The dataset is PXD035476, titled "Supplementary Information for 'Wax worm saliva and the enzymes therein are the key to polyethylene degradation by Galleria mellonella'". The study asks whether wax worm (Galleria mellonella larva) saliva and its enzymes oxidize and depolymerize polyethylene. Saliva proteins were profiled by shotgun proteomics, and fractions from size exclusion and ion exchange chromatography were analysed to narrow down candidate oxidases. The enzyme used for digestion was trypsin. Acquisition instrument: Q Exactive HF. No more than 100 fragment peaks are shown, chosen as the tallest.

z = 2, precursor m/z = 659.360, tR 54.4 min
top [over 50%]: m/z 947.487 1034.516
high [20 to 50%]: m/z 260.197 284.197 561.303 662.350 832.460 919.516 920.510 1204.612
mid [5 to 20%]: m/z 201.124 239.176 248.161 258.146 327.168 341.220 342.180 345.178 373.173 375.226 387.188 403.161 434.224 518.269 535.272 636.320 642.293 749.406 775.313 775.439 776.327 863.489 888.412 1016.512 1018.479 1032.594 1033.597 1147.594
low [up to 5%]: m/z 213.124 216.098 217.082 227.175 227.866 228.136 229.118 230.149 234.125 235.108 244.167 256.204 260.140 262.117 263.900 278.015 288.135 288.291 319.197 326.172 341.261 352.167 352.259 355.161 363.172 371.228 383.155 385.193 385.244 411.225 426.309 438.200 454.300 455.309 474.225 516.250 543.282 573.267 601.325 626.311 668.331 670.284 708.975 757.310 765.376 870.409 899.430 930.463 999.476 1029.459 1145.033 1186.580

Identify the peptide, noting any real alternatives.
{"IGISN[Deamidated]GLTWDLK": "99%"}

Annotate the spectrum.
internal IS: 201.124
internal DL: 229.118
a(3): 256.204
internal GIS: 258.146
internal TW-28: 260.140
y(2): 260.197
b(3): 284.197
internal TW: 288.135
b(4): 371.228
internal GISN[Deamidated]: 373.173
y(3): 375.226
internal N[Deamidated]GLT: 387.188
internal TWD: 403.161
internal LTWD: 516.250
b(6): 543.282
y(4): 561.303
y(5): 662.350
y(6): 775.439
y(7): 832.460
y(8)-17: 930.463
y(8): 947.487
y(9)-18: 1016.512
y(9): 1034.516
y(10): 1147.594
y(11): 1204.612